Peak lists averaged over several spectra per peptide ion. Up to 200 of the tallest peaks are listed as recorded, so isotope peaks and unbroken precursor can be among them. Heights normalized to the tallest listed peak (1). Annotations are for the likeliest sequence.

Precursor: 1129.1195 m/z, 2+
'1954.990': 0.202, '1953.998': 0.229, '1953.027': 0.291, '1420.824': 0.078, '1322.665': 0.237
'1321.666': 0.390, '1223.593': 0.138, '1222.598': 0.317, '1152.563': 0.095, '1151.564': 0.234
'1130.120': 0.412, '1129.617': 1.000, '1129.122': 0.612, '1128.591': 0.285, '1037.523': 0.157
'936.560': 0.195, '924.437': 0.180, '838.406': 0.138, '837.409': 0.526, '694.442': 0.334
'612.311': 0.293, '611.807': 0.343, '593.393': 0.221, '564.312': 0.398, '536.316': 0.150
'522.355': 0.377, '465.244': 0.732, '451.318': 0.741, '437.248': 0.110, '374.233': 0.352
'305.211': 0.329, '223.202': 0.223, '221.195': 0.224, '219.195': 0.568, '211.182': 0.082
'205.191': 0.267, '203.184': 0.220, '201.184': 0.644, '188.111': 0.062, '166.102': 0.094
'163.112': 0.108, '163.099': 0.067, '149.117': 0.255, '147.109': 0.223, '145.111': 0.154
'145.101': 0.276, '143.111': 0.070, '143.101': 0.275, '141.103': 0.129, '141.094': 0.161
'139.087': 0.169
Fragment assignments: 451.318 = y1 | 522.355 = y2 | 593.393 = y3 | 694.442 = y4 | 936.560 = y6 | 1420.824 = y11 | 465.244 = b1 | 564.312 = b2 | 837.409 = b5 | 924.437 = b6 | 1037.523 = b7 | 1151.564 = b8 | 1222.598 = b9 | 1321.666 = b10 | 437.248 = a1 | 536.316 = a2 | 1129.122 = prec²⁺ | 305.211 = intact tag | 838.406 = b5 13C | 1129.617 = prec²⁺ 13C | 1130.120 = prec²⁺ 13C2 | 1152.563 = b8 13C | 1223.593 = b9 13C | 1322.665 = b10 13C
Proposed peptide: (itraq8)-C(cam)VGTDSINAVLETAAK(itraq8)
Posterior probability: 0.99
Calculated mass: 2256.2245 Da
Matched intensity: 56%
Cleavages seen: 12 of 15

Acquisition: The biological material was derived from Escherichia coli. Peptide fragmentation: HCD.